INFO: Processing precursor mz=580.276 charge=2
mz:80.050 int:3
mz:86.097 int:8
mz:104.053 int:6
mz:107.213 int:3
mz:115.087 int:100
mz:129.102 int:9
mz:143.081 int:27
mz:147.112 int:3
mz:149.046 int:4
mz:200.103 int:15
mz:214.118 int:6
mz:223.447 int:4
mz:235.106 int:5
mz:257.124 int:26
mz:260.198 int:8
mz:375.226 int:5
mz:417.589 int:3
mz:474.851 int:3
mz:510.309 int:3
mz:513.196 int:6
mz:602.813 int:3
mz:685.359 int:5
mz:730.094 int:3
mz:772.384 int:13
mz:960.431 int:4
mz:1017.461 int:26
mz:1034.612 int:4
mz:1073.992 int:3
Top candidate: [Carbamyl]-VGGMSFYDIK, probability 85%
Modifications: carbamylation on the N-terminus
Intensity explained: 86%
Bonds covered: 8 of 9
Assignments: {"y(1)": 147.112, "y(2)": 260.198, "y(3)": 375.226, "y(5)": 685.359, "y(6)": 772.384, "y(8)": 960.431, "y(9)": 1017.461, "b(1)": 143.081, "b(2)": 200.103, "b(3)": 257.124, "y(1)-H2O": 129.102, "a(1)": 115.087, "int SF": 235.106, "int SFYD": 513.196, "Imm-L/I": 86.097, "Imm-M": 104.053}

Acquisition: Species: Nitrososphaera viennensis EN76. Biomass filtered, bead-beating lysis, TRIzol protein extraction, methanol/acetone wash, in-solution Lys-C/trypsin digestion, desalting; 0.5 µg peptides on EASY-Spray C18, label-free DDA HCD on Q Exactive Plus. Sample details: strain: EN76; material: cells; treatment: copper limitation (TETA chelator); time: 13 days; extract: TRIzol protein extract. For digestion, trypsin was used. Acquisition was done on Q Exactive Plus. Charge deconvolution was applied to those fragments whose charge was readable.